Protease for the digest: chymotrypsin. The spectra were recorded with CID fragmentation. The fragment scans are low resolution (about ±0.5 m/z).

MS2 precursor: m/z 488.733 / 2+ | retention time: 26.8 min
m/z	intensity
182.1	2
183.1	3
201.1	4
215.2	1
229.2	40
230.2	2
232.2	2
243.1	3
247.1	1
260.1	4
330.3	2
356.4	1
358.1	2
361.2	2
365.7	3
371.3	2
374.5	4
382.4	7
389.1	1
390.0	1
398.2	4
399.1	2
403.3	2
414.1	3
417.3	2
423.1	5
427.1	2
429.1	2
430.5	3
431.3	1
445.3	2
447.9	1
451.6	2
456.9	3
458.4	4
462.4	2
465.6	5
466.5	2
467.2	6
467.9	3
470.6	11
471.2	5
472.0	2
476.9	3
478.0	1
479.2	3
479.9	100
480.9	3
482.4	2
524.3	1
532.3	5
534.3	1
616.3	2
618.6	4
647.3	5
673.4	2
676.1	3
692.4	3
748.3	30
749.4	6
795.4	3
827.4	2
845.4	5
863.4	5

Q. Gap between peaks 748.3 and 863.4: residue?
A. Subtraction gives 115.1, which matches the residue mass of aspartate (D) (115.0).

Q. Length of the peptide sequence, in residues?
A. The peptide has 8 residues.

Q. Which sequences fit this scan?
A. LDTDDREL, probability 0.99

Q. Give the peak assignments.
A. a2 201.1, b2 229.2, y2-18 243.1, b4 445.3, prec-18^2+ 479.9, y4 532.3, y5 647.3, y6 748.3, y6 M+1 749.4, y7 863.4

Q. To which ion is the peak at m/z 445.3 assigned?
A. The m/z 445.3 peak is b4, meaning the first 4 residues (LDTD), charge 1+.